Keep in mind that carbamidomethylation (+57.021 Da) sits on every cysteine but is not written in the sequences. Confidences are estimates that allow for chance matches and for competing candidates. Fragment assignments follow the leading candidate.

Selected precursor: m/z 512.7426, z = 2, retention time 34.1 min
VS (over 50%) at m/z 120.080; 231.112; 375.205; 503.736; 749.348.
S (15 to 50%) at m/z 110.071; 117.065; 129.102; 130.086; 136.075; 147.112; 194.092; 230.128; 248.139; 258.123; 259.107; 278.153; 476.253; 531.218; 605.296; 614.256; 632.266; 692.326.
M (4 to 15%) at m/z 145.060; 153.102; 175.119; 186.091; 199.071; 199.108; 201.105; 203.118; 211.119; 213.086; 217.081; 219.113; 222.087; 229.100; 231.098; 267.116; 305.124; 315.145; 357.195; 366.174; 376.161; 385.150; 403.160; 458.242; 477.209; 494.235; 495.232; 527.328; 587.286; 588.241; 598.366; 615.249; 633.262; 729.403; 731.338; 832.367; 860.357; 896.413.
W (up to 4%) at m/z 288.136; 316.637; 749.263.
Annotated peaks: 147.112 -> y1 +K | 278.153 -> y2 +M | 375.205 -> y3 +P | 476.253 -> y4 +T | 605.296 -> y5 +E | 692.326 -> y6 +S | 749.348 -> y7 +G | 896.413 -> y8 +F | 129.102 -> y1-H2O | 130.086 -> y1-NH3 | 357.195 -> y3-H2O | 458.242 -> y4-H2O | 587.286 -> y5-H2O | 731.338 -> y7-H2O | 366.174 -> y7-H2O++ | 258.123 -> b2-H2O | 259.107 -> b2-NH3 | 315.145 -> b3-H2O | 403.160 -> b4-NH3 | 531.218 -> b5-H2O | 632.266 -> b6-H2O | 860.357 -> b8-H2O | 248.139 -> a2 | 503.736 -> precursor-H2O++ | 117.065 -> internal GS-CO | 145.060 -> internal GS | 199.071 -> internal SE-H2O | 199.108 -> internal TP | 201.105 -> internal PM-CO | 213.086 -> internal ET-H2O | 217.081 -> internal SE | 229.100 -> internal PM | 231.098 -> internal ET | 120.080 -> immonium F
Likeliest peptide: QFGSETPMK
Confidence: 99%
Mods: none
Elemental formula: C44H69N11O15S
Theoretical neutral mass: 1023.4695 Da
Share of listed intensity explained: 68%
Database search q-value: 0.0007

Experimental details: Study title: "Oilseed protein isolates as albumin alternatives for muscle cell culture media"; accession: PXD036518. Experimental condition: organism: Brassica napus; material: rapeseed protein isolate; extract: alkaline extraction, acid precipitation, soluble at pH 7.2, ultrafiltration 3 kDa. enzyme=trypsin. Acquired on Orbitrap Exploris 480 with HCD.